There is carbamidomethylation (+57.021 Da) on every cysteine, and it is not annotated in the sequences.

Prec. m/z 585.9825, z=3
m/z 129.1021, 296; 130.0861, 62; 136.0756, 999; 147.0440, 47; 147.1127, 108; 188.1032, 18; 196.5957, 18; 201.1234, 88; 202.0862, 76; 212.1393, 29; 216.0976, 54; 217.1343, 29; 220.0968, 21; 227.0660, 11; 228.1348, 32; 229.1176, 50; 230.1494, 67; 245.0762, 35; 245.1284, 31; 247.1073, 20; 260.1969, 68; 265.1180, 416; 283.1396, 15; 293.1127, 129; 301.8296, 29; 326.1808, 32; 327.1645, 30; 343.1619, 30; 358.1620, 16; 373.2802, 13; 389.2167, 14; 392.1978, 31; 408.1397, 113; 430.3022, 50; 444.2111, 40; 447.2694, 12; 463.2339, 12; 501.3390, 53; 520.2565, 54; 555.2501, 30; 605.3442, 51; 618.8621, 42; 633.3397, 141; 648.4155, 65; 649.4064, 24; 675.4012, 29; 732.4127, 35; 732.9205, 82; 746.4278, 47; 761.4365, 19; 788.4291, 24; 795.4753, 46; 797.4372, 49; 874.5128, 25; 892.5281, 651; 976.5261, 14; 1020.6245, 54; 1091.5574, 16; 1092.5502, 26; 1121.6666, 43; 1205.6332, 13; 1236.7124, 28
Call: YEDLNTKPFFAGLIK
ID confidence: confident
Chemical formula: C84H126N18O23 | Calculated mass: 1754.9243 Da | Precursor error: +0.8 ppm | Bonds covered: 11 of 14 | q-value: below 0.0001 | From protein: Nucleoside diphosphate kinase (SMACR_04392, A0A8S8ZKY4) | Position in protein: 178-192 | Measured neutral mass: 1754.926 Da | Peptide ends: one end was not made by the enzyme | Order not fixed by the main ion series: Y1-E2, L4-N5
Explained peaks:
129.10	y1-H2O
130.09	y1-NH3
136.08	imm(Y)
147.11	y1
188.10	NT-CO internal
201.12	DL-CO internal
212.14	TK-H2O internal
216.10	NT internal
217.13	PF-CO internal
227.07	ED-H2O internal
228.13	LN internal
229.12	DL internal
230.15	TK internal
245.08	ED internal
245.13	PF internal
260.20	y2
265.12	a2
293.11	b2
343.16	DLN internal
358.16	EDL internal
373.28	y3
389.22	FAGL internal
392.20	PFF internal
408.14	b3
430.30	y4
444.21	DLNT internal
463.23	PFFA internal
501.34	y5
520.26	PFFAG internal
633.34	PFFAGL internal
732.41	y13++
788.43	y14-NH3++
795.48	y7
892.53	y8
1020.62	y9
1121.67	y10

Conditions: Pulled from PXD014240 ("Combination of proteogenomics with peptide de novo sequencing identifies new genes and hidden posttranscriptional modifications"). Derived from Sordaria macrospora. Conditions of this sample: strain: R19027 (wild type); genotype: wild type; genome: PRJNA391581; material: mycelium; time: 7 days; medium: BMM liquid medium; method: trypsin digestion, pH 8. For digestion, trypsin was used.